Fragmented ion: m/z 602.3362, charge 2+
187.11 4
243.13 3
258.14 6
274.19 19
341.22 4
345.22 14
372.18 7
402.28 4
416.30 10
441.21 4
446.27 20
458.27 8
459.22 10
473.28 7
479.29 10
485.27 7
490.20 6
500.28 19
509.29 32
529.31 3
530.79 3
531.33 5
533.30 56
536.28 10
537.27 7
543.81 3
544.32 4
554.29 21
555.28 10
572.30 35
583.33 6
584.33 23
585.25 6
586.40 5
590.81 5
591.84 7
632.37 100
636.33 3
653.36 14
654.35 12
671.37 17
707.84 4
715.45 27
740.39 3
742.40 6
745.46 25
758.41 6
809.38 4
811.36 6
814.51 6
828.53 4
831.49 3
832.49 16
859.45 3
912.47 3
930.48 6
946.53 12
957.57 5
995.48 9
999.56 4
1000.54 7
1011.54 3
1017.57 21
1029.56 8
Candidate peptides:
1. SVANSIVSTAVR (99%)
Calculated monoisotopic mass: 1202.6619 Da
Error: -3.4 ppm
Matched intensity: 69%
Bonds covered: 10 of 11
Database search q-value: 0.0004
Order taken from the database: S1-V2
Fragment annotation:
ion	m/z
b2	187.11
b3	258.14
y2	274.19
y3	345.22
b4	372.18
b5-H2O	441.21
y4	446.27
b5	459.22
y10-H2O 2+	500.28
y10 2+	509.29
y5	533.30
b6-H2O	554.29
b6-NH3	555.28
b6	572.30
y6	632.37
b7-H2O	653.36
b7-NH3	654.35
b7	671.37
b8-H2O	740.39
y7	745.46
b8	758.41
y8	832.49
b9	859.45
b10	930.48
y9	946.53
y10-H2O	999.56
y10-NH3	1000.54
b11-H2O	1011.54
y10	1017.57
b11	1029.56

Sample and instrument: The protein sample was treated with trypsin for digestion. Acquisition details: instrument LTQ Orbitrap Velos, fragmentation CID.